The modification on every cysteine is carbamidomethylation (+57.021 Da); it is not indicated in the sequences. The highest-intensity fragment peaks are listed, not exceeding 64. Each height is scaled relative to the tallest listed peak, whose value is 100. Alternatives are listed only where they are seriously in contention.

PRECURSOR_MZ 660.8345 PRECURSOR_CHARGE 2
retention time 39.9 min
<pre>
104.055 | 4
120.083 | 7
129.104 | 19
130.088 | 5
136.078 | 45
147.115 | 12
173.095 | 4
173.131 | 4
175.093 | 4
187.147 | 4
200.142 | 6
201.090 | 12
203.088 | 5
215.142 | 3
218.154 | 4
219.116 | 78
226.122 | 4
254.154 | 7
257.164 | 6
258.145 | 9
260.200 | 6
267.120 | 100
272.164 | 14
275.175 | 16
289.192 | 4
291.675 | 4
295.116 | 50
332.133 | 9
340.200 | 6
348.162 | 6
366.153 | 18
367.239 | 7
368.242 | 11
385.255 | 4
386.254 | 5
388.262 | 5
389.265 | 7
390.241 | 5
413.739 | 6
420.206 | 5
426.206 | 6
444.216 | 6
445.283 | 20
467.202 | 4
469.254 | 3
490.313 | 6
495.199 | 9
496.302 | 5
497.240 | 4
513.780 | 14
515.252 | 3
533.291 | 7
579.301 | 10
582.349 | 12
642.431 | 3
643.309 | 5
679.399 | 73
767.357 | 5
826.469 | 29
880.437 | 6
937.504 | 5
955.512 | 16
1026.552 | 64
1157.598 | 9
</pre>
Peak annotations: 147.12 y1 +K; 260.20 y2 +L; 388.26 y3 +Q; 445.28 y4 +G; 582.35 y5 +H; 291.68 y5^2+; 679.40 y6 +P; 340.20 y6^2+; 826.47 y7 +F; 413.74 y7^2+; 955.51 y8 +E; 1026.55 y9 +A; 513.78 y9^2+; 1157.60 y10 +M; 579.30 y10^2+; 295.12 b2 +YM; 366.15 b3 +A; 495.20 b4 +E; 467.20 b8^2+; 129.10 y1-H2O; 130.09 y1-NH3; 937.50 y8-H2O; 469.25 y8-H2O^2+; 267.12 a2; 173.10 int. AE-CO; 175.09 int. MA-CO; 201.09 int. AE; 203.09 int. MA; 332.13 int. MAE; 348.16 int. AEF; 420.21 int. PHGQ; 533.29 int. PHGQL; 104.06 Imm-M; 120.08 Imm-F; 136.08 Imm-Y
ID: YMAEFPHGQLK
Conf.: 99%
Could also be: -
Calculated monoisotopic mass: 1319.6332 Da
Precursor mass error: +16.0 ppm
Explained intensity: 71%
Bonds covered: 10 of 10
Order taken from the database: none

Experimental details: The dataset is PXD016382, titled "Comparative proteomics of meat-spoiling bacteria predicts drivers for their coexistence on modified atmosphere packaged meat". Sample conditions: material: bacterial cells; medium: meat simulation medium; time: exponential growth phase. The digesting enzyme was trypsin. These are HCD spectra acquired on Q Exactive HF-X.